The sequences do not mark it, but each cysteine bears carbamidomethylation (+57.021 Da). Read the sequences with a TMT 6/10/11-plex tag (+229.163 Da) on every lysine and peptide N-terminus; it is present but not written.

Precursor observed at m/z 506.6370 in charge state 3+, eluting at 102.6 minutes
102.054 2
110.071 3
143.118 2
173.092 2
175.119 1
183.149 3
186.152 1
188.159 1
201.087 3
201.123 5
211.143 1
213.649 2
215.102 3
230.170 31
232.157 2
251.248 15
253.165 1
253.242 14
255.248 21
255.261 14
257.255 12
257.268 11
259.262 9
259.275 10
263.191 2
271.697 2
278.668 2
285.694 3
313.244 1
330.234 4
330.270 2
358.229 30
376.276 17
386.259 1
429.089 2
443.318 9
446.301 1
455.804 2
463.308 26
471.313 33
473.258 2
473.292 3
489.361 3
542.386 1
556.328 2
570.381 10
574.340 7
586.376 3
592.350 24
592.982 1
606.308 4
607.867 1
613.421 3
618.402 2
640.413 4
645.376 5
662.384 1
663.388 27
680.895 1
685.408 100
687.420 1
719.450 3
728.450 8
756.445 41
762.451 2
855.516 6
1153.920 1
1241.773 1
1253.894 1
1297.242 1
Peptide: QIVDAVAESK
Certainty: 99%
Modifications: only the fixed ones; Monoisotopic mass: 1516.8867 Da; Mass error: +1.7 ppm; Bond coverage: 9 of 9
Identified fragments: b4+ at 685.408 | b5+ at 756.445 | b2+ at 471.313 | whole tag at 230.170 | b1+ at 358.229 | y4+ at 663.388 | y2+ at 463.308 | y3+ at 592.350 | y1+ at 376.276 | b3+ at 570.381 | a2+ at 443.318 | a5+ at 728.450 | y3-H2O+ at 574.340 | b6+ at 855.516 | y4-H2O+ at 645.376 | a1+ at 330.234 | internal-AE at 201.087 | internal-VD at 215.102 | internal-AE-CO at 173.092 | imm(E) at 102.054 | y5+ at 762.451 | y2++ at 232.157 | a3+ at 542.386

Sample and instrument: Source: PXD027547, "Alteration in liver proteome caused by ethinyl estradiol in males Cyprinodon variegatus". Material from Cyprinodon variegatus was analysed. The digesting enzyme was trypsin. Instrument for these spectra: LTQ Orbitrap Elite.